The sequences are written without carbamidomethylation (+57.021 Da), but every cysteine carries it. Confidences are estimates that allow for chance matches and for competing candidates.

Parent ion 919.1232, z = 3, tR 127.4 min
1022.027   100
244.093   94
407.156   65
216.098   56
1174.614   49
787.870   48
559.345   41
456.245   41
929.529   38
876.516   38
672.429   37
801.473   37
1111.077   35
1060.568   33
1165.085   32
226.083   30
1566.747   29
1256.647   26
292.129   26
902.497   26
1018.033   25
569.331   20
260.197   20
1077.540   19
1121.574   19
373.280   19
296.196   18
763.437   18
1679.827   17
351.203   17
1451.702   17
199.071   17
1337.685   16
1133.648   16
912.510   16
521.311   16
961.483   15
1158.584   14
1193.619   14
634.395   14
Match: NEYQSVLNKIDNYNMQELGELIK, probability 99%
Calculated monoisotopic mass: 2754.3534 Da
Share of listed intensity explained: 59%
Bond coverage: 16 of 22
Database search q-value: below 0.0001
From protein: Glycine--tRNA ligase (NEMVEDRAFT_v1g162025, A7RRU7)
Location: 183-205
Organism: Nematostella vectensis
Measured neutral mass: 2754.348 Da
Residues whose order the peaks leave open: N1-E2, S5-V6, N8-K9, D11-N12, G19-E20, I22-K23
Assigned peaks: 216.10 (a2) | 226.08 (b2-H2O) | 244.09 (b2) | 260.20 (y2) | 292.13 (internal YQ) | 373.28 (y3) | 407.16 (b3) | 559.35 (y5) | 672.43 (y6) | 801.47 (y7) | 912.51 (y8-NH3) | 929.53 (y8) | 961.48 (y16++) | 1018.03 (y17++) | 1060.57 (y9) | 1111.08 (y19++) | 1174.61 (y10) | 1256.65 (y21++) | 1337.69 (y11) | 1566.75 (y13) | 1679.83 (y14)

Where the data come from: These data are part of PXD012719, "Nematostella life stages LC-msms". The sample analysed here came from Nematostella vectensis. Proteolysis: trypsin. Precursors were fragmented using HCD; instrument: Q Exactive.